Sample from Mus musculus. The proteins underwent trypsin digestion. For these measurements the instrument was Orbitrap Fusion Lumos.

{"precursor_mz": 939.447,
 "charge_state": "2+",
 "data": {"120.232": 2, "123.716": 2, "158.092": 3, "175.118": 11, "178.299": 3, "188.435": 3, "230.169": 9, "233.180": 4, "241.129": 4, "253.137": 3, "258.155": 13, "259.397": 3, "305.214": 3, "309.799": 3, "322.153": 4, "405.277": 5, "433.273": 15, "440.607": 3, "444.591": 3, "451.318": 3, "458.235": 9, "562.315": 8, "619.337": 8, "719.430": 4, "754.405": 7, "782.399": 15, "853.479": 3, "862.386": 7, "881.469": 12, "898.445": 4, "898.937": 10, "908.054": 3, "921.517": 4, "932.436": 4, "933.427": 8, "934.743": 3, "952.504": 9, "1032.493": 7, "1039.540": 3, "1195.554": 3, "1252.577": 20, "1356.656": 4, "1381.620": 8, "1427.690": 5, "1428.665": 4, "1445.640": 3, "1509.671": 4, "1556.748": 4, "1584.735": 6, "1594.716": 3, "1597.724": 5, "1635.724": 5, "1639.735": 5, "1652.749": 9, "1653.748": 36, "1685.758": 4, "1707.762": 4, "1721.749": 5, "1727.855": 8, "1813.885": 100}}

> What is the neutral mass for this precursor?
Take the m/z, subtract 1.00728, multiply what remains by 2, and you get 1876.879 Da.

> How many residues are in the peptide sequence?
14 amino acid residues.

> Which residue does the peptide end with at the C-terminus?
Arginine, symbol R.

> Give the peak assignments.
175.118: y_1, 322.153: y_2, 433.273: b_1, 562.315: b_2, 619.337: b_3, 782.399: b_4, 881.469: b_5, 952.504: b_6, 1039.540: b_7, 1356.656: b_10, 1427.690: b_11, 1556.748: b_12, 158.092: y_1-NH3, 258.155: y_2-CH4SO, 458.235: y_4-CH4SO, 862.386: y_8-CH4SO, 933.427: y_9-CH4SO, 1032.493: y_10-CH4SO, 1195.554: y_11-CH4SO, 1252.577: y_12-CH4SO, 1381.620: y_13-CH4SO, 1685.758: b_13-H2O, 405.277: a_1, 754.405: a_4, 305.214: whole tag

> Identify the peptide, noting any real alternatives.
1. (tmtpro)-QEGYVASSTEAEM(ox)R, 99%

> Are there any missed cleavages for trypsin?
Missed cleavages: none.